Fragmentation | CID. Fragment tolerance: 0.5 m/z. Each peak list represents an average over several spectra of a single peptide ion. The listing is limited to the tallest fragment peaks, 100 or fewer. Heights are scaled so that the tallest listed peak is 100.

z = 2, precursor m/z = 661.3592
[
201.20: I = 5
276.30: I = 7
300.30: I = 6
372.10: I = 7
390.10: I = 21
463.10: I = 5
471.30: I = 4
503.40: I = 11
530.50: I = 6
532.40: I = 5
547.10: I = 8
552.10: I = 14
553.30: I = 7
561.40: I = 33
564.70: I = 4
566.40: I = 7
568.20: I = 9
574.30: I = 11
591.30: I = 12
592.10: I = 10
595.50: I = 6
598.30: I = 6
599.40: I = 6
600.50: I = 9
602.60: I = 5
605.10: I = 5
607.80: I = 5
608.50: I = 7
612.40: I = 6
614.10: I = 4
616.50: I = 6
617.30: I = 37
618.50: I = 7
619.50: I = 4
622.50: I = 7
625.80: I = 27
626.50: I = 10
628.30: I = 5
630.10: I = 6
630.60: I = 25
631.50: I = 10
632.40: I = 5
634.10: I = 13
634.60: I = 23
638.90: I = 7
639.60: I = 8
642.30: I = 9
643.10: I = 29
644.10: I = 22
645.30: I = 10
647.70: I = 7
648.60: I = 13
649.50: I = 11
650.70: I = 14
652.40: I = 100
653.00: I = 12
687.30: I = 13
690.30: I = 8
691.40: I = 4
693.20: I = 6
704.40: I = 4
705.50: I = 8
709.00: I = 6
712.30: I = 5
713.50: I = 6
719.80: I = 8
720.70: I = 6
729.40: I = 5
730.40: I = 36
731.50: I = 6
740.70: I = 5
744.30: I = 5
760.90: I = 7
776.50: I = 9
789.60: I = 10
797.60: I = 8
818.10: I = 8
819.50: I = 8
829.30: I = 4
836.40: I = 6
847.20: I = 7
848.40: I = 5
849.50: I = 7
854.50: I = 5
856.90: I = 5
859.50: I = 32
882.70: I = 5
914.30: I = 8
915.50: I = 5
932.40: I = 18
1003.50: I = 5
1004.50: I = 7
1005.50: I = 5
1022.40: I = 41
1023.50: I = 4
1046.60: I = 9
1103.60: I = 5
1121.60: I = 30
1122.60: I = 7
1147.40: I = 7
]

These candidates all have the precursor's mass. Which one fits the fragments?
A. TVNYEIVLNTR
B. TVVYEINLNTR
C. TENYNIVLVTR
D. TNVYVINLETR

Option B.

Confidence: secure, 99%
Fragment assignments: b2 at 201.20, y2 at 276.30, y3 at 390.10, b4 at 463.10, y4 at 503.40, y9^2 at 561.40, b5-H2O at 574.30, y5-H2O at 599.40, y5 at 617.30, precursor-H2O^2 at 652.40, b6-H2O at 687.30, b6 at 705.50, y6-H2O at 712.30, y6 at 730.40, y6 M+1 at 731.50, b7 at 819.50, y7 at 859.50, b8 at 932.40, y8-H2O at 1004.50, y8 at 1022.40, y8 M+1 at 1023.50, b9 at 1046.60, y9-H2O at 1103.60, y9 at 1121.60, y9 M+1 at 1122.60